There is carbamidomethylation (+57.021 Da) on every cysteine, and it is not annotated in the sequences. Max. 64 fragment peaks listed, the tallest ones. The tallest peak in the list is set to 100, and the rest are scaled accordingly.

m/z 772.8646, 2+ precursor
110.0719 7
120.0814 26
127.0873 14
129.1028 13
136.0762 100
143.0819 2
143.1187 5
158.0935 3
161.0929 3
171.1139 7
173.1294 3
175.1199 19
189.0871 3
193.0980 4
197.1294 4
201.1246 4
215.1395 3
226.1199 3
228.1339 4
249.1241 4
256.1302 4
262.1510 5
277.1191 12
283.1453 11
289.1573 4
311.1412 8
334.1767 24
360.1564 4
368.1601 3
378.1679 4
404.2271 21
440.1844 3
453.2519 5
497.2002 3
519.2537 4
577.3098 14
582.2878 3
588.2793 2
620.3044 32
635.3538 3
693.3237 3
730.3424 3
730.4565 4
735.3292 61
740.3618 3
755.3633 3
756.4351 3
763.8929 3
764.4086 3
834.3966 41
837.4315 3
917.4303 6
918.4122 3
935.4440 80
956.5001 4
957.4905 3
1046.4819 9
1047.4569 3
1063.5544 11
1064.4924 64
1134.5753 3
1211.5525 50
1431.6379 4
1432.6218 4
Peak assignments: 175.1199 -> y1 +R; 404.2271 -> y3 +TQ; 519.2537 -> y4 +D; 620.3044 -> y5 +T; 735.3292 -> y6 +D; 834.3966 -> y7 +V; 935.4440 -> y8 +T; 1064.4924 -> y9 +E; 1211.5525 -> y10 +F; 1431.6379 -> y12 +GY; 171.1139 -> b2 +LG; 334.1767 -> b3 +Y; 158.0935 -> y1-NH3; 917.4303 -> y8-H2O; 918.4122 -> y8-NH3; 1046.4819 -> y9-H2O; 1047.4569 -> y9-NH3; 693.3237 -> b6-H2O; 143.1187 -> a2; 173.1294 -> int. TV-CO; 201.1246 -> int. TV; 249.1241 -> int. FE-CO; 277.1191 -> int. FE; 283.1453 -> int. YF-CO; 311.1412 -> int. YF; 360.1564 -> int. FET-H2O; 368.1601 -> int. GYF; 378.1679 -> int. FET; 440.1844 -> int. YFE; 120.0814 -> Imm-F; 136.0762 -> Imm-Y
Match: LGYFETVDTDTQR
ID confidence: 99%
Lower-ranked matches: none
PTMs: none; Molecular formula: C67H101N17O25; Mass error: -0.5 ppm; Explained intensity: 80%; Cleavages seen: 11 of 12; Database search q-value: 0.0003; Precursor neutral mass: 1543.715 Da; Order taken from the database: T11-Q12

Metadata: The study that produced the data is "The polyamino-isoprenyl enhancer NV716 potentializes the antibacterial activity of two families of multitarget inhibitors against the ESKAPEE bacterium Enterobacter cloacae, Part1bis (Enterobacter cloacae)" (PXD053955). Species of origin: Enterobacter cloacae. Experimental condition: strain: ATCC 23355; material: cell lysate; extract: streptavidin enrichment of click-labelled proteins. Digestion of the proteins employed trypsin. Acquisition instrument: Q Exactive Plus. Fragment peaks have been charge-reduced to 1+ wherever their charge could be determined.